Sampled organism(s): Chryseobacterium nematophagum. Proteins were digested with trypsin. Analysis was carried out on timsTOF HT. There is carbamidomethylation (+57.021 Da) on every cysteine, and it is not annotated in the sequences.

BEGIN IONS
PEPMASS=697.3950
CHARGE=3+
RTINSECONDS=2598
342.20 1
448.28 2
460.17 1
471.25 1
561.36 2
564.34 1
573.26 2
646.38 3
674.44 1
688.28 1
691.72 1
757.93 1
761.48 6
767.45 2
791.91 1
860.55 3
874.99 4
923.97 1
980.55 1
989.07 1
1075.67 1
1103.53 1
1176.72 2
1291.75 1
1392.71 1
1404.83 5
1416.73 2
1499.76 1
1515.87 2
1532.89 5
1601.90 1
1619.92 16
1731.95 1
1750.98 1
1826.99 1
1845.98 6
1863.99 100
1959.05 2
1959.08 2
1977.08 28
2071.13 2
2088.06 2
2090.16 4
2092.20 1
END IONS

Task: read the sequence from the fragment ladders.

Precursor record: m/z 697.3950 | charge 3+ | neutral mass 2089.163 Da.

y ladder, read from the C-terminal end, beginning with water plus a proton (19.018):
y? 448.28: +429.26 = residues not identified by this step
y? 561.36: +113.08 = L/I
y? 674.44: +113.08 = L/I
y? 761.48: +87.04 = S
y? 860.55: +99.07 = V
y? 1075.67: +215.12 = a mass that would fit K + S
y? 1176.72: +101.05 = T
y? 1291.75: +115.03 = D
y? 1404.83: +113.08 = L/I
y? 1532.89: +128.06 = Q
y? 1619.92: +87.03 = S
y? 1863.99: +244.07 = a mass that would fit D + E, or M(+15.99) + P
y? 1977.08: +113.09 = L/I
From the end of the y ladder to the whole peptide (MH+): 113.09 = L/I

b ladder, read from the N-terminal end, beginning with a proton (1.007):
b? 342.20: +341.19 = residues not identified by this step
b? 471.25: +129.05 = E
b? 1416.73: +945.48 = residues not identified by this step

Across the two ladders, b 342.20 to the complement of y 1863.99: 115.01 = D

Putting the steps together: LLDESQLDT[215.12 Da]VSLL[429.26 Da]. This is not a full sequence. L stands for leucine or isoleucine, which have the same mass.

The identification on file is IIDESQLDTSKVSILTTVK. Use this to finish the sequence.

215.12 Da is SK, whose residues add up to 215.127.
429.26 Da is TTVK, whose residues add up to 429.259.
The peptide's calculated mass is 2089.152 Da.

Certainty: 99%
Assignments:
342.20 → b3
448.28 → y4
460.17 → internal DESQ
471.25 → b4
561.36 → y5
646.38 → y12^2+
674.44 → y6
691.72 → parent-NH3^3+
761.48 → y7
860.55 → y8
874.99 → y16^2+
1075.67 → y10
1176.72 → y11
1291.75 → y12
1404.83 → y13
1416.73 → b13
1515.87 → y14-NH3
1532.89 → y14
1601.90 → y15-H2O
1619.92 → y15
1731.95 → y16-NH3
1826.99 → b17-H2O
1845.98 → y17-H2O
1863.99 → y17
1959.08 → y18-H2O
1977.08 → y18
2090.16 → parent